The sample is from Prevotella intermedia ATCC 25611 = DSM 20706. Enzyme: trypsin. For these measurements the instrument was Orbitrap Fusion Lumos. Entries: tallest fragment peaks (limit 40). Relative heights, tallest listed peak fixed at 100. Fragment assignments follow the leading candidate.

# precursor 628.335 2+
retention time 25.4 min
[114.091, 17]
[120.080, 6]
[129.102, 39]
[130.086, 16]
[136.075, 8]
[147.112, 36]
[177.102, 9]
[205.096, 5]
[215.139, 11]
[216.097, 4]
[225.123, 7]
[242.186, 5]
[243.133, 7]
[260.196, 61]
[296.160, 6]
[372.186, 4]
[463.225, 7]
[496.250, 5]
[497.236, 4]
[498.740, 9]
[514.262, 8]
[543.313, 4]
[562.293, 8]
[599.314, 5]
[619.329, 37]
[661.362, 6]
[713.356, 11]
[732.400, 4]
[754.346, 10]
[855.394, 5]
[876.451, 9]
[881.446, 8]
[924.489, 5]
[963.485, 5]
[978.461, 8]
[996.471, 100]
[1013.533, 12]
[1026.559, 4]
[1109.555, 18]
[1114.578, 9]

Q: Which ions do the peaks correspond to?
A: 147.112 is y1+ +K, 260.196 is y2+ +L, 543.313 is y5+ +PAD, 1013.533 is y9+, 1114.578 is y10+ +T, 243.133 is b2+ +[Acetyl]-VT, 599.314 is b5+ +AER, 713.356 is b6+ +N, 881.446 is b8+ +PA, 996.471 is b9+ +D, 498.740 is b9++, 1109.555 is b10+ +L, 129.102 is y1-H2O+, 130.086 is y1-NH3+, 242.186 is y2-H2O+, 924.489 is y8-H2O+, 225.123 is b2-H2O+, 296.160 is b3-H2O+, 978.461 is b9-H2O+, 114.091 is a1+, 215.139 is a2+, 619.329 is precursor-H2O++

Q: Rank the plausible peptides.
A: [Acetyl]-VTAERNPADLK
Probability: 85%
Other candidates: none

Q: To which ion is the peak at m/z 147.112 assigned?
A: The ion y1+ accounts for m/z 147.112: the last residue (K), charge 1+.